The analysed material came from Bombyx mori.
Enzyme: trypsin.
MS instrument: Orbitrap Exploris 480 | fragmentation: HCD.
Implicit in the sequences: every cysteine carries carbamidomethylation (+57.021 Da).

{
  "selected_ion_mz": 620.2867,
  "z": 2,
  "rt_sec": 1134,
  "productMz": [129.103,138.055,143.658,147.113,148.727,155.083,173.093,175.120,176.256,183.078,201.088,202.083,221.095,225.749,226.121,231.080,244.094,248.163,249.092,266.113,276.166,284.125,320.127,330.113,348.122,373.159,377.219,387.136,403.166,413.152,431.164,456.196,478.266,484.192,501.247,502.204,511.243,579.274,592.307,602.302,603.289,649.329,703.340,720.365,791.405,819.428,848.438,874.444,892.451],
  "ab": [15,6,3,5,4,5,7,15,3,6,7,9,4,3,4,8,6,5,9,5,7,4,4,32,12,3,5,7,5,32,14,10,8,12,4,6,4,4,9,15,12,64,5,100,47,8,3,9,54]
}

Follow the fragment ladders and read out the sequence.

The 2+ precursor ion, m/z 620.2867, has neutral mass 1238.559 Da.

The y-ion series, read from the C-terminus, with a start of 19.018 (water plus a proton):
y1 175.120: +156.102 = R
y2 276.166: +101.046 = T
y3 377.219: +101.053 = T
y4 478.266: +101.047 = T
y5 592.307: +114.041 = N
y6 649.329: +57.022 = G
y7 720.365: +71.036 = A
y8 791.405: +71.040 = A
y9 892.451: +101.046 = T
Going from the last y ion to the whole peptide (MH+): 347.12 = an unresolved gap

The b ions, taken from the N-terminus, build up from a proton (1.007):
b2 201.088: +200.081 = tentatively A + E, order unknown
b3 348.122: +147.034 = M(+15.99)

Result: <gap 200.081>M(ox)TAAGNTTTR, incomplete where a mass is shown.

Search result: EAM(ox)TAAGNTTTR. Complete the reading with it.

200.081 = EA (calculated 200.080)
The whole peptide comes to 1238.556 Da, against 1238.559 measured.

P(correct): 99%
Fragment annotation: 720.365 = y7, 649.329 = y6, 892.451 = y9, 791.405 = y8, 330.113 = b3-H2O, 175.120 = y1, 431.164 = b4-H2O, 348.122 = b3, 249.092 = internal M(ox)T, 874.444 = y9-H2O, 592.307 = y5, 231.080 = internal M(ox)T-H2O, 478.266 = y4, 201.088 = b2, 276.166 = y2, 173.093 = a2, 502.204 = b5-H2O, 183.078 = b2-H2O, 703.340 = y7-NH3, 377.219 = y3, 320.127 = a3, 511.243 = y10-H2O²⁺, 284.125 = b3-CH4SO, 221.095 = internal M(ox)T-CO